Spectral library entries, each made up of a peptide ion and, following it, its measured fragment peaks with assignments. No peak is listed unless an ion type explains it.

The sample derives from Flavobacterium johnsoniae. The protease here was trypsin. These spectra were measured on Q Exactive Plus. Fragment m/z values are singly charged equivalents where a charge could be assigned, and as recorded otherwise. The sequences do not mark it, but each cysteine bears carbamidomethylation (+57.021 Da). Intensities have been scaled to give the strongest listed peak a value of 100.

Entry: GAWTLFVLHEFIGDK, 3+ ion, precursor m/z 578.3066
120.0809 20 F immonium
129.0654 7 b2
129.1021 8 y1-H2O
130.0859 8 y1-NH3
147.1126 13 y1
159.0914 100 W immonium
319.1606 16 y3
360.2255 4 internal-LFV
362.2080 7 internal-TLF
432.2482 5 y4
708.3560 17 y6
845.4142 51 y7
958.4969 52 y8
1057.5649 32 y9
1204.6318 57 y10
1317.7179 32 y11
1418.7649 24 y12
How sure: 0.99

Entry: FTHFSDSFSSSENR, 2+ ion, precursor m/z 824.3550
175.1186 9 y1
239.1154 6 internal-TH
257.1406 12 internal-HF-CO
272.1373 7 y2-NH3
285.1354 21 internal-HF
368.1733 22 b3-H2O
386.1829 32 b3
533.2546 5 b4
691.2966 10 y12-H2O++
691.7891 6 y12-NH3++
826.3700 10 y7
913.4048 28 y8
1028.4338 18 y9
1115.4626 88 y10
1262.5326 100 y11
1399.5901 79 y12
How sure: 0.99